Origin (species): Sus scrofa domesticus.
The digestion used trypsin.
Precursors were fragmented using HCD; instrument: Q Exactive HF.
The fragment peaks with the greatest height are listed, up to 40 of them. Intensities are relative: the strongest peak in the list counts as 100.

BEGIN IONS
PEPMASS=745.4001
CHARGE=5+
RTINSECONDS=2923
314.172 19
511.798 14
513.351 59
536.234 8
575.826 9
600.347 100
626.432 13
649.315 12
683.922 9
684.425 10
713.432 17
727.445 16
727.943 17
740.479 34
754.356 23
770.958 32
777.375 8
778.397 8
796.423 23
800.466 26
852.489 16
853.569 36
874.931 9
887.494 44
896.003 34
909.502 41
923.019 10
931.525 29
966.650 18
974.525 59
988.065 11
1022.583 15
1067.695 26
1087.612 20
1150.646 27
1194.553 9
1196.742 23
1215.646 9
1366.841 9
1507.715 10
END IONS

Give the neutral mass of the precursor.
The expression (m/z − 1.00728) × 5 evaluates to 3721.964 Da.

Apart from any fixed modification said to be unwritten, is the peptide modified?
Yes, report carbamidomethylation on C5.

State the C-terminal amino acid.
R, that is, arginine.

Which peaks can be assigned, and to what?
513.351 y4, 626.432 y5, 740.479 y6, 853.569 y7, 966.650 y8, 1067.695 y9, 1196.742 y10, 1366.841 y12, 683.922 y12++, 727.445 y13++, 770.958 y14++, 852.489 y15++, 896.003 y16++, 931.525 y17++, 988.065 y18++, 314.172 b3, 1507.715 b13, 754.356 b13++, 874.931 b15++, 887.494 y16-NH3++, 923.019 y17-NH3++, 536.234 internal KDYE, 684.425 y12++ 13C, 727.943 y13++ 13C

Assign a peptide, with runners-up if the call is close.
IAELC(cam)ANSIKDYELQLASYSSGLETLLNIPIKR
Probability correct: 99%
Other contenders: -

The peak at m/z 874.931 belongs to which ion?
Assignment for m/z 874.931: b15++, i.e. the first 15 residues (IAELCANSIKDYELQ), charge 2+.